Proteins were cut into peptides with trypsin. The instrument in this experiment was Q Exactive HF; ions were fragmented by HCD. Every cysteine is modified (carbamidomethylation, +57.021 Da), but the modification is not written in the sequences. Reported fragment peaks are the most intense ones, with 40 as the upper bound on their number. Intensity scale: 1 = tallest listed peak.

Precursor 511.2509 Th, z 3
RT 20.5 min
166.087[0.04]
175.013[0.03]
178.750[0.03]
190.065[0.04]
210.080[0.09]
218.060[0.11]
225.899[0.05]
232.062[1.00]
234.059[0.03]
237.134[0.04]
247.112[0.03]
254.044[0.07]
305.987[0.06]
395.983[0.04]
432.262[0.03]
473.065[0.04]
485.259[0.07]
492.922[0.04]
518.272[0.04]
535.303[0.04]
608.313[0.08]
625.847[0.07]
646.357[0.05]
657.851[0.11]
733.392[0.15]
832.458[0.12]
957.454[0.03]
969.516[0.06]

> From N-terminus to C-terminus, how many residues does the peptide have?
Residues: 14.

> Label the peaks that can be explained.
y4 432.262, y6 +DV 646.357, y7 +S 733.392, y8 +V 832.458, y9 +H 969.516, y9++ 485.259, y11++ +M(ox)V 608.313, y12++ +V 657.851, b2 +GC 218.060, y12-CH4SO++ 625.847, a2 190.065

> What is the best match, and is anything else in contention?
GCVM(ox)VHVSDVASVR
Certainty: 0.99
Other contenders: none

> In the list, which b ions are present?
b2.

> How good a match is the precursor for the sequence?
+1.7 ppm, based on a calculated m/z of 511.2500.

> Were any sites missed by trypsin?
No missed sites.